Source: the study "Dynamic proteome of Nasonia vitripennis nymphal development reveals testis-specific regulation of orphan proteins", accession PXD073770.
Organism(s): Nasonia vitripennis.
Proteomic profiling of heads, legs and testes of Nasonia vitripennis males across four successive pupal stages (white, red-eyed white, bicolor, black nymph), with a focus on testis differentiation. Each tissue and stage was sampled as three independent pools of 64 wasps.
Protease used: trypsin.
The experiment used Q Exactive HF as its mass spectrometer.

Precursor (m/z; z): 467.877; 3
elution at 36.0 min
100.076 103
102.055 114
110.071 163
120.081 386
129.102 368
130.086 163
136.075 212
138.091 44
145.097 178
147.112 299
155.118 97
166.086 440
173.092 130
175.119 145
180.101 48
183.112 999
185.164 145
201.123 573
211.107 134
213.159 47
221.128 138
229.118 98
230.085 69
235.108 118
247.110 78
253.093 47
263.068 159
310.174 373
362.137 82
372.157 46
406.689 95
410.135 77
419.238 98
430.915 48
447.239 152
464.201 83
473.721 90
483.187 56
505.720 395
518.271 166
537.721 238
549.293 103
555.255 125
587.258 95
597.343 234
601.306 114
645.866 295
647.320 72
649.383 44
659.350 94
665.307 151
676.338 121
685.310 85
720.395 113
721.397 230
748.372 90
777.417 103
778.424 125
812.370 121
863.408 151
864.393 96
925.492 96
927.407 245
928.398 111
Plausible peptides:
1. EVVM(ox)DFM(ox)AHYK [99%]
Molecular formula: C62H92N14O19S2
Calculated mass: 1400.6105 Da
Matched intensity: 50%
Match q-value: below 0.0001
Protein: Uncharacterized protein (A0A7M7TCF4)
Residues the ladder does not order: E1-V2
What each peak is: a2 = 201.123; y8-CH4SO²⁺ = 505.720; Imm-F = 120.081; y2 = 310.174; y1-H2O = 129.102; y1 = 147.112; y7 = 927.407; y8²⁺ = 537.721; Imm-Y = 136.075; y4 = 518.271; Imm-H = 110.071; y1-NH3 = 130.086; y3 = 447.239; y5 = 665.307; y7-CH4SO = 863.408; b2-H2O = 211.107; y9-CH4SO²⁺ = 555.255; y6 = 812.370; a1 = 102.055; y5-CH4SO = 601.306; b2 = 229.118; y6²⁺ = 406.689; y9²⁺ = 587.258; y6-CH4SO = 748.372; y7²⁺ = 464.201; int. VM(ox)D = 362.137; int. M(ox)DF = 410.135